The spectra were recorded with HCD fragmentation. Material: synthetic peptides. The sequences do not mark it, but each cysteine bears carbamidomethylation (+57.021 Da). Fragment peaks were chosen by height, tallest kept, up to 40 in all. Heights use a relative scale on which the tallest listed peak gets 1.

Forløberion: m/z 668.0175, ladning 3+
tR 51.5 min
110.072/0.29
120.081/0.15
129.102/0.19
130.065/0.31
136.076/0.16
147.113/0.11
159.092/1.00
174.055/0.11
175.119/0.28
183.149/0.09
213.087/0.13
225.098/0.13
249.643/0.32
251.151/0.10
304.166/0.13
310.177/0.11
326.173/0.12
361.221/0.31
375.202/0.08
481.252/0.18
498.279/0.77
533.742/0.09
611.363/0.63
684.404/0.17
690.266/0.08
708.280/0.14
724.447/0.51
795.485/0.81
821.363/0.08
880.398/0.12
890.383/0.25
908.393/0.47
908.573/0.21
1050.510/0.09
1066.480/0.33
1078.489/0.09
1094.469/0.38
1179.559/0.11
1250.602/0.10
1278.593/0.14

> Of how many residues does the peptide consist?
Residues: 16.

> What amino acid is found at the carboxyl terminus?
Residue: arginine (R).

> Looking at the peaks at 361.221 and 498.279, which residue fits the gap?
With a residue mass of 137.059, histidine (H) matches the gap of 137.058.

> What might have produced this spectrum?
ECFRDLSWLALIHSVR
ID confidence: confident, 99%

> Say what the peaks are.
110.072 [immonium H], 120.081 [immonium F], 159.092 [immonium W], 175.119 [y_1], 225.098 [int. HS], 249.643 [y_4^2], 251.151 [int. IH], 361.221 [y_3], 481.252 [y_4-NH3], 498.279 [y_4], 611.363 [y_5], 690.266 [b_5-H2O], 708.280 [b_5], 724.447 [y_6], 795.485 [y_7], 821.363 [b_6], 880.398 [a_7], 890.383 [b_7-H2O], 908.393 [b_7], 908.573 [y_8], 1066.480 [a_8], 1094.469 [b_8], 1250.602 [a_10], 1278.593 [b_10]

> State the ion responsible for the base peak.
For m/z 159.092, the assignment is immonium W: the immonium ion of tryptophan.

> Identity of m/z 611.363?
m/z 611.363 = y_5; the last 5 residues (IHSVR), charge 1+.

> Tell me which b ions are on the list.
b5, b6, b7, b8 and b10.